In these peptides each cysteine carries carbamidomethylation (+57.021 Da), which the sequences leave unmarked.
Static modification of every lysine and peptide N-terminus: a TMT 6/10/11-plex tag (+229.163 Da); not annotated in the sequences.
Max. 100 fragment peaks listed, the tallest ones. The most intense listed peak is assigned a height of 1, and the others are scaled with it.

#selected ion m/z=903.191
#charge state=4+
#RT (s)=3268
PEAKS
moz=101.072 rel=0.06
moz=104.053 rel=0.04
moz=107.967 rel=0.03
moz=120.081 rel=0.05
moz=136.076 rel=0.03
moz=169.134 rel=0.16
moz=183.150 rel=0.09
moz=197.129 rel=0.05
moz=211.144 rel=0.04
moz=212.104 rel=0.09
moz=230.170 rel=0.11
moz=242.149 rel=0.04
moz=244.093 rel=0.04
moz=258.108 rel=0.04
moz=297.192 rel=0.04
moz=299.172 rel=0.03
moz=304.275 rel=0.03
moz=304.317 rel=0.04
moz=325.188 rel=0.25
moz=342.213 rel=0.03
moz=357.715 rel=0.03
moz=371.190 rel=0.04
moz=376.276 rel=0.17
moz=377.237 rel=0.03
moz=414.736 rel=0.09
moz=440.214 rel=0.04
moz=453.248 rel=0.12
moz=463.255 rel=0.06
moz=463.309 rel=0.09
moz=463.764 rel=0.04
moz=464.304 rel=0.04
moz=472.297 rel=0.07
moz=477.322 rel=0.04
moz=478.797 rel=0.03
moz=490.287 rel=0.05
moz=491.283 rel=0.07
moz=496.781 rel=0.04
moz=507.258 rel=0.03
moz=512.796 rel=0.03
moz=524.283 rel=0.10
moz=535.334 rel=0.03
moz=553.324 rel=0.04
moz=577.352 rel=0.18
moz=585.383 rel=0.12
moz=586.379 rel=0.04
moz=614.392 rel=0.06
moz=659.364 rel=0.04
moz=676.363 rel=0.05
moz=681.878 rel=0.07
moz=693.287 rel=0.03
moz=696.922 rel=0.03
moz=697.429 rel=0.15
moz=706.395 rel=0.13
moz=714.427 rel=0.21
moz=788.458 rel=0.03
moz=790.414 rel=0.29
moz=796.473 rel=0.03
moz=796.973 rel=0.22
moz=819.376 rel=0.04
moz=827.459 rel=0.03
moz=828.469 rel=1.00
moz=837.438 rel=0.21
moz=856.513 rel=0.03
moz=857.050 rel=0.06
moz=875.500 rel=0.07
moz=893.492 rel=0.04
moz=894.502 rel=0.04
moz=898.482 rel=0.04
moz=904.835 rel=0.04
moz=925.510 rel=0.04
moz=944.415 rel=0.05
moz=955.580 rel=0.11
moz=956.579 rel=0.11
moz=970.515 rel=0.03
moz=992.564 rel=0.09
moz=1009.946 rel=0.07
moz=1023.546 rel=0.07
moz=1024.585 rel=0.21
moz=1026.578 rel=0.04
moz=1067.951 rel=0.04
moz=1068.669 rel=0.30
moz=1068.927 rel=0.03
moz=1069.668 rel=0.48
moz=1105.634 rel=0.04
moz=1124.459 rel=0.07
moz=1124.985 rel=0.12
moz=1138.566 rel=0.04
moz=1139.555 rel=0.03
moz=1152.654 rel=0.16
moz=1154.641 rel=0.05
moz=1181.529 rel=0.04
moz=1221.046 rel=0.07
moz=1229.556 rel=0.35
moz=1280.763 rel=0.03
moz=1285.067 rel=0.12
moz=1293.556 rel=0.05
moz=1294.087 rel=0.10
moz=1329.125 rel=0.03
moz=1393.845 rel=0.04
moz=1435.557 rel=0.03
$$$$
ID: ELLENPVQPINDMSYFGCLDSVMENSK plus a sodium ion in place of a proton (+21.982 Da), site not determined (confidence 0.90)
Assignments: 828.469 b5, 1229.556 y19++, 325.188 int PVQ, 1024.585 b7, 714.427 b4, 837.438 y5, 577.352 y3, 376.276 y1, 1152.654 b8, 169.134 int PV-CO, 706.395 y4, 585.383 b3, 1285.067 y20-NH3++, 453.248 int QPIN, 230.170 tag ion, 212.104 int NP, 183.150 int PI-CO, 463.309 y2, 1023.546 y7, 1221.046 y19-NH3++, 472.297 b2, 1009.946 y15++, 101.072 imm Q, 120.081 imm F, 944.415 y14++, 197.129 int PV, 104.053 imm M, 244.093 int EN, 819.376 y12++, 440.214 int ENPV, 925.510 b6, 211.144 int PI, 136.076 imm Y

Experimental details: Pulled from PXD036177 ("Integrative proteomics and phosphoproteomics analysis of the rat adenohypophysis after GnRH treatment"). Derived from Rattus norvegicus. Sample details: material: adenohypophysis; multiplexed conditions: negative control and GnRH (gonadorelin) treated. Proteins were subjected to digestion with trypsin. Spectra were recorded on Q Exactive HF using HCD fragmentation.